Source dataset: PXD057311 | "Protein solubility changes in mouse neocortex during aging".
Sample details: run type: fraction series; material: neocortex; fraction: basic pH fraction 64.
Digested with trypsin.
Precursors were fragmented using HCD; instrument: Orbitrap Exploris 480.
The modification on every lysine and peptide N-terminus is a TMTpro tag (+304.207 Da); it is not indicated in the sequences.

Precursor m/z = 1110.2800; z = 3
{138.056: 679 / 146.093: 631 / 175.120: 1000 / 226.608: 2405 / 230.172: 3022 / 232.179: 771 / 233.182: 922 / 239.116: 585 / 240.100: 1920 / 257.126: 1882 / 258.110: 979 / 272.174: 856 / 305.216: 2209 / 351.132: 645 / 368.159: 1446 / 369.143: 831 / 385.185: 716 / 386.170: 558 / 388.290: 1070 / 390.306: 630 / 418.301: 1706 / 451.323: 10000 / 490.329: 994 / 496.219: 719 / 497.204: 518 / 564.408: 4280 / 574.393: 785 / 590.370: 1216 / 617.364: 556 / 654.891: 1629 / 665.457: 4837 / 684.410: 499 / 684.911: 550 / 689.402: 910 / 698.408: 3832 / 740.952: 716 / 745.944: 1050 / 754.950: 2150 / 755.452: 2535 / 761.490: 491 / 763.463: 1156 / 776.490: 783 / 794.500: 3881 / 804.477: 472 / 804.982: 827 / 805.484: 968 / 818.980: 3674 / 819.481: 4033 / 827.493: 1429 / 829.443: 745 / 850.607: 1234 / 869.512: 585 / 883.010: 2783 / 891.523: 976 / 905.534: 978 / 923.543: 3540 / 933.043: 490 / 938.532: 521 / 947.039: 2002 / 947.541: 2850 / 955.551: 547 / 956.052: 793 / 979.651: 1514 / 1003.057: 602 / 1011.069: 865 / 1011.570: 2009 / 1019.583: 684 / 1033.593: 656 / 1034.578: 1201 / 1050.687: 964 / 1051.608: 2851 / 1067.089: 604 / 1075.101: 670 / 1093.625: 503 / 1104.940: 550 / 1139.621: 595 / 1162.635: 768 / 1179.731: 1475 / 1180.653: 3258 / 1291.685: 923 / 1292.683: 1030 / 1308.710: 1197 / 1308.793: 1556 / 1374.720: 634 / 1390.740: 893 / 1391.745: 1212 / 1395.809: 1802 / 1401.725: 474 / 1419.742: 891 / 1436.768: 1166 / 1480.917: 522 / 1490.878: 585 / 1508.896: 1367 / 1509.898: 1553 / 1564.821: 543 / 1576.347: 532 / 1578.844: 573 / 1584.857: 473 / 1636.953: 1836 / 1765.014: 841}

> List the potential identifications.
LKEAEESLQQQQQEQEETLK
Probability correct: 99%
Also possible: -

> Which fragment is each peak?
240.100: internal QE-18
257.126: internal QQ
258.110: internal QE
305.216: intact tag
368.159: internal QQE-18
385.185: internal QQQ
386.170: internal QQE
390.306: a1
418.301: b1
451.323: y1
490.329: b3^2
564.408: y2
590.370: b5^2
654.891: b6^2
665.457: y3
689.402: b7-18^2
698.408: b7^2
745.944: b8-18^2
754.950: b8^2
755.452: b8^2 isotope
776.490: y4-18
794.500: y4
818.980: b9^2
819.481: b9^2 isotope
850.607: b2
883.010: b10^2
905.534: y5-18
923.543: y5
938.532: b11-17^2
947.039: b11^2
947.541: b11^2 isotope
979.651: b3
1011.069: b12^2
1011.570: b12^2 isotope
1033.593: y6-18
1034.578: y6-17
1050.687: b4
1051.608: y6
1075.101: b13^2
1139.621: b14^2
1162.635: y7-18
1179.731: b5
1180.653: y7
1291.685: y8-17
1292.683: y8-17 isotope
1308.710: y8
1395.809: b7
1419.742: y9-17
1436.768: y9
1490.878: b8-18
1508.896: b8
1509.898: b8 isotope
1564.821: y10
1636.953: b9
1765.014: b10

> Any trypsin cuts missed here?
1 altogether: after K2.